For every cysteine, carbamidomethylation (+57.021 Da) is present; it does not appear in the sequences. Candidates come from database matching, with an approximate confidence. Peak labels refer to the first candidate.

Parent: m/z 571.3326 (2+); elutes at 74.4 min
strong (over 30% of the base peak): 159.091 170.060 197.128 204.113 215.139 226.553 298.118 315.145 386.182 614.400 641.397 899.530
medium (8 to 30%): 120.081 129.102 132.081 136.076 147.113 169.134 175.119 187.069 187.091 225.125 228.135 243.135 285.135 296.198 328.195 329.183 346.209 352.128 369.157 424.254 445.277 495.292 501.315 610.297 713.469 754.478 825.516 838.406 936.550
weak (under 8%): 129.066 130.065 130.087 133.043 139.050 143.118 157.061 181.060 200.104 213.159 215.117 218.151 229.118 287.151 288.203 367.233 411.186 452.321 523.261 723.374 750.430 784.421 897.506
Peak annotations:
175.12  y1
288.20  y2
501.32  y4
614.40  y5
713.47  y6
899.53  y8
243.14  b2
225.13  b2-H2O
411.19  b4-H2O
215.14  a2
Interpretation: ELGEVLNVIR
Estimated confidence: 99%
Other possibilities: none
Modified residues: none
Molecular formula: C50H88N14O16
Theoretical neutral mass: 1140.6503 Da
Precursor mass error: +0.3 ppm
Explained intensity: 18%
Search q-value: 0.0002
Protein match: DUF2179 domain-containing protein (Ferpe_0217, H9UA25)
Species: Fervidobacterium pennivorans

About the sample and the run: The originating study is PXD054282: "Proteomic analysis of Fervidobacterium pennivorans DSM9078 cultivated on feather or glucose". The analysed material came from Fervidobacterium pennivorans DSM 9078. Sample details: strain: DSM 9078; genome: CP003260. The sample was digested using trypsin. Data acquired on Orbitrap Exploris 480.